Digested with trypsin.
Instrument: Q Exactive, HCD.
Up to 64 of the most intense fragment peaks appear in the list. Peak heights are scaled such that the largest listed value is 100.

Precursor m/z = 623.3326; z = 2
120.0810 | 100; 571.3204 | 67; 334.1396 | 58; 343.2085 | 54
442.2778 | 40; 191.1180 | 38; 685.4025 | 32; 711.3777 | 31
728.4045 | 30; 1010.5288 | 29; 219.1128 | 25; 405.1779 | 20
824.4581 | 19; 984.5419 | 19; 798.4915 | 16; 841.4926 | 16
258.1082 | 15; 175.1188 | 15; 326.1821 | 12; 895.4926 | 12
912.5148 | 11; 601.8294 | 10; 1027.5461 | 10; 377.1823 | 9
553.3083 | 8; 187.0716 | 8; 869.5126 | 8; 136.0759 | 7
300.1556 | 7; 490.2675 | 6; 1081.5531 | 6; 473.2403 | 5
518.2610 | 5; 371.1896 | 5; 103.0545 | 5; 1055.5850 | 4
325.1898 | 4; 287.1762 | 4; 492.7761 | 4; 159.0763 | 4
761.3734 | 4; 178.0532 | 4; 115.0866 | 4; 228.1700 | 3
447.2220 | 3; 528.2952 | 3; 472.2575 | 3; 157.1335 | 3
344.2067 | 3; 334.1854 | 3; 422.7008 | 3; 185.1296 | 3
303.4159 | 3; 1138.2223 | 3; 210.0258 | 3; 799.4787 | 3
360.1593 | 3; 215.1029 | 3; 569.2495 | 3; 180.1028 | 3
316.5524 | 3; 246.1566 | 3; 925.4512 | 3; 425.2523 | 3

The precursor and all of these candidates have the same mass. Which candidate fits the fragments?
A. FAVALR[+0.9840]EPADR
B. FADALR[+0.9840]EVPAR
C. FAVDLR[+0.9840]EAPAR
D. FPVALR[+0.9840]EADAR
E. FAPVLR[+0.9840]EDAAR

B fits best. The b and y ion matches total 3 for A, 12 for B, 5 for C, 4 for D and 6 for E.

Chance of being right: 0.90
Peaks accounted for: 120.0810 = immonium F, 157.1335 = internal AL-CO, 159.0763 = internal AD-CO, 175.1188 = y1, 185.1296 = internal AL, 187.0716 = internal AD, 191.1180 = a2, 219.1128 = b2, 246.1566 = y2, 258.1082 = internal ADA, 300.1556 = internal DAL, 326.1821 = y3-NH3, 334.1396 = b3, 343.2085 = y3, 371.1896 = internal ADAL, 377.1823 = a4, 405.1779 = b4, 425.2523 = y4-NH3, 442.2778 = y4, 490.2675 = a5, 518.2610 = b5, 553.3083 = y5-H2O, 571.3204 = y5, 711.3777 = y6-NH3, 728.4045 = y6, 824.4581 = y7-NH3, 841.4926 = y7, 895.4926 = y8-NH3, 1010.5288 = y9-NH3, 1027.5461 = y9